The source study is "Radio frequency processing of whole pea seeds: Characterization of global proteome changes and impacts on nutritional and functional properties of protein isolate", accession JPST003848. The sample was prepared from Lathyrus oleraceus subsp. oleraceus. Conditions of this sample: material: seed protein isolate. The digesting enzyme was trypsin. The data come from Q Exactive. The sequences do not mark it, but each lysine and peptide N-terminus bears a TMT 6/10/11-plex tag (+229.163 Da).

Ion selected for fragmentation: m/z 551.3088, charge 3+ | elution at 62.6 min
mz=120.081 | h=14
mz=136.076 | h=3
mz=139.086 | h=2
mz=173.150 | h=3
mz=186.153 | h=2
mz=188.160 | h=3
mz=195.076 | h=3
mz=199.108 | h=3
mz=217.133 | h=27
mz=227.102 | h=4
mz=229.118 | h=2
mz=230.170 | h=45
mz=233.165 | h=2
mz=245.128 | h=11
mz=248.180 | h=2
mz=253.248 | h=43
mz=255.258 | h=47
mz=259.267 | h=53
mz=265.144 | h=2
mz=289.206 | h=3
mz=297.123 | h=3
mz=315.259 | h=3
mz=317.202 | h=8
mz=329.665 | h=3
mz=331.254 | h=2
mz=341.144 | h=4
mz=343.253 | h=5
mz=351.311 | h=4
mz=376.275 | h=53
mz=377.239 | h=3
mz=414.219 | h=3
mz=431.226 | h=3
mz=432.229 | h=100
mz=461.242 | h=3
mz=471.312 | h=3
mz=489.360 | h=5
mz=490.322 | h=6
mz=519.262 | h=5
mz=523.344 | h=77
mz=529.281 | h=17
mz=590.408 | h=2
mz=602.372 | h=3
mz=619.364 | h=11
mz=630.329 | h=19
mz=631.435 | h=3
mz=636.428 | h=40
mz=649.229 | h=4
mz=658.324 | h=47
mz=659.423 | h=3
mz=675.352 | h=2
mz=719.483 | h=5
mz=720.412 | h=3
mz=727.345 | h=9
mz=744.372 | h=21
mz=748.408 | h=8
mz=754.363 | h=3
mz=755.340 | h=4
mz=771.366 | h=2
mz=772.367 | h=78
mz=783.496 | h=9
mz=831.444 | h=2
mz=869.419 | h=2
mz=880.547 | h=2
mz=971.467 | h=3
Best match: SDPQ[+0.9840]NPFIFK
ID confidence: 98%
Mods: deamidation on Q4 | Error: +1.4 ppm | Share of listed intensity explained: 68% | Backbone bonds with an ion: 9 of 9 | Measured neutral mass: 1650.905 Da
Interpreted peaks:
mz=120.081 | h=14 | ann=Imm-F
mz=136.076 | h=3 | ann=unassigned
mz=139.086 | h=2 | ann=unassigned
mz=173.150 | h=3 | ann=unassigned
mz=186.153 | h=2 | ann=unassigned
mz=188.160 | h=3 | ann=unassigned
mz=195.076 | h=3 | ann=unassigned
mz=199.108 | h=3 | ann=PQ[+0.9840]-CO internal
mz=217.133 | h=27 | ann=PF-CO internal
mz=227.102 | h=4 | ann=PQ[+0.9840] internal
mz=229.118 | h=2 | ann=unassigned
mz=230.170 | h=45 | ann=intact tag
mz=233.165 | h=2 | ann=unassigned
mz=245.128 | h=11 | ann=PF internal
mz=248.180 | h=2 | ann=unassigned
mz=253.248 | h=43 | ann=unassigned
mz=255.258 | h=47 | ann=unassigned
mz=259.267 | h=53 | ann=unassigned
mz=265.144 | h=2 | ann=unassigned
mz=289.206 | h=3 | ann=a1
mz=297.123 | h=3 | ann=unassigned
mz=315.259 | h=3 | ann=unassigned
mz=317.202 | h=8 | ann=b1
mz=329.665 | h=3 | ann=unassigned
mz=331.254 | h=2 | ann=unassigned
mz=341.144 | h=4 | ann=PQ[+0.9840]N internal
mz=343.253 | h=5 | ann=unassigned
mz=351.311 | h=4 | ann=unassigned
mz=376.275 | h=53 | ann=y1
mz=377.239 | h=3 | ann=unassigned
mz=414.219 | h=3 | ann=b2-H2O
mz=431.226 | h=3 | ann=unassigned
mz=432.229 | h=100 | ann=b2
mz=461.242 | h=3 | ann=unassigned
mz=471.312 | h=3 | ann=unassigned
mz=489.360 | h=5 | ann=unassigned
mz=490.322 | h=6 | ann=unassigned
mz=519.262 | h=5 | ann=unassigned
mz=523.344 | h=77 | ann=y2
mz=529.281 | h=17 | ann=b3
mz=590.408 | h=2 | ann=unassigned
mz=602.372 | h=3 | ann=unassigned
mz=619.364 | h=11 | ann=unassigned
mz=630.329 | h=19 | ann=a4
mz=631.435 | h=3 | ann=unassigned
mz=636.428 | h=40 | ann=y3
mz=649.229 | h=4 | ann=unassigned
mz=658.324 | h=47 | ann=b4
mz=659.423 | h=3 | ann=unassigned
mz=675.352 | h=2 | ann=unassigned
mz=719.483 | h=5 | ann=unassigned
mz=720.412 | h=3 | ann=unassigned
mz=727.345 | h=9 | ann=unassigned
mz=744.372 | h=21 | ann=a5
mz=748.408 | h=8 | ann=unassigned
mz=754.363 | h=3 | ann=b5-H2O
mz=755.340 | h=4 | ann=b5-NH3
mz=771.366 | h=2 | ann=unassigned
mz=772.367 | h=78 | ann=b5
mz=783.496 | h=9 | ann=y4
mz=831.444 | h=2 | ann=unassigned
mz=869.419 | h=2 | ann=b6
mz=880.547 | h=2 | ann=y5
mz=971.467 | h=3 | ann=unassigned